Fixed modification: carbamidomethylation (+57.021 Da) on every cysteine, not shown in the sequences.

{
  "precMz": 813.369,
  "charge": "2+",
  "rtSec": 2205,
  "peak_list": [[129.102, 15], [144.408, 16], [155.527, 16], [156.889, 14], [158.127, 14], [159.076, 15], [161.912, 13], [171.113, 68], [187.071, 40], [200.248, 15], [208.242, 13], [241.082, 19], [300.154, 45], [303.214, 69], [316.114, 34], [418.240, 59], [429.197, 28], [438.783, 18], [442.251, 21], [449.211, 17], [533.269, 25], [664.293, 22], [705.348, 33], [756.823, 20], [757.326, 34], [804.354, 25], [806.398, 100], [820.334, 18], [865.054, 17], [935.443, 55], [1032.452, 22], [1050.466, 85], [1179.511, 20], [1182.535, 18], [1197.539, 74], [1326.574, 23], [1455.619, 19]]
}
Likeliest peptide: LGEEFDETTADDRK, high
Mods: none
Molecular formula: C67H104N18O29
Monoisotopic mass: 1624.7217 Da
Backbone bonds with an ion: 11 of 13
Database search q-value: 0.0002
Neutral mass: 1624.723 Da
Order taken from the database: T9-A10, R13-K14
Peak identities:
y2 303.214
y3 418.240
y4 533.269
y6 705.348
y7 806.398
y8 935.443
y9 1050.466
y10 1197.539
y11 1326.574
y12 1455.619
y13 2+ 756.823
b2 171.113
b3 300.154
b4 429.197
b7 820.334
y1-H2O 129.102
y9-H2O 1032.452
precursor-H2O 2+ 804.354
int GE-CO 159.076
int GE 187.071
int GEE 316.114
y13 2+ iso1 757.326

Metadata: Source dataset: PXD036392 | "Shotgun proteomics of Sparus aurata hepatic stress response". The sample analysed here came from Sparus aurata. Sample details: material: liver; trial: net handling; time: 45 days. Protease used: trypsin. Spectra were acquired on Q Exactive.